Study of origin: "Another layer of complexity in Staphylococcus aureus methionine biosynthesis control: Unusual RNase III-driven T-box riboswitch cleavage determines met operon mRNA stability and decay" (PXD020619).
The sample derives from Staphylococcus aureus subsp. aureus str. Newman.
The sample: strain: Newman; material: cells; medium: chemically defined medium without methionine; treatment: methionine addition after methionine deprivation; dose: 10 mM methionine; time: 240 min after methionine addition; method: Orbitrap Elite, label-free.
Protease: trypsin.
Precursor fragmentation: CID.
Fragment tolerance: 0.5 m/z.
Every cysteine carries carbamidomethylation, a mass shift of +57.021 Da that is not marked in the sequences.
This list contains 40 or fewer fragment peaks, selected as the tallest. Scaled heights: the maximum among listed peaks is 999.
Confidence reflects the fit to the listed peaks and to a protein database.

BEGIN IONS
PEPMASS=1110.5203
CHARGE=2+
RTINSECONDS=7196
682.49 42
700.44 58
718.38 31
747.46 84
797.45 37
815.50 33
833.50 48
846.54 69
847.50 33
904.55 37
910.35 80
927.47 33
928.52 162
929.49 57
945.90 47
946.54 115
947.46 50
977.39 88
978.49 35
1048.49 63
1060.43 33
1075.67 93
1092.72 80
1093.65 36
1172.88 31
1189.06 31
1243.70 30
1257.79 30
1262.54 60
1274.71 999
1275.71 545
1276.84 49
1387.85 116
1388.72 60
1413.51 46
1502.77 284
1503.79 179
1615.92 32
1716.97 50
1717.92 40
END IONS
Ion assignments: 747.46 is y6, 846.54 is y7 +V, 977.39 is y8 +M, 1048.49 is y9 +A, 1274.71 is y11 +PE, 1387.85 is y12 +I, 1502.77 is y13 +D, 1615.92 is y14 +I, 1716.97 is y15 +T, 718.38 is b7, 833.50 is b8 +D, 946.54 is b9 +I, 1243.70 is b12 +PEA, 700.44 is b7-H2O, 815.50 is b8-H2O, 928.52 is b9-H2O, 847.50 is y7 iso1, 947.46 is b9 iso1, 978.49 is y8 iso1, 1275.71 is y11 iso1, 1388.72 is y12 iso1, 1503.79 is y13 iso1, 1717.92 is y15 iso1
Match: ATDN(deam)TTIDIPEAMVNTELDR (confidence 80%)
Measured neutral mass: 2219.026 Da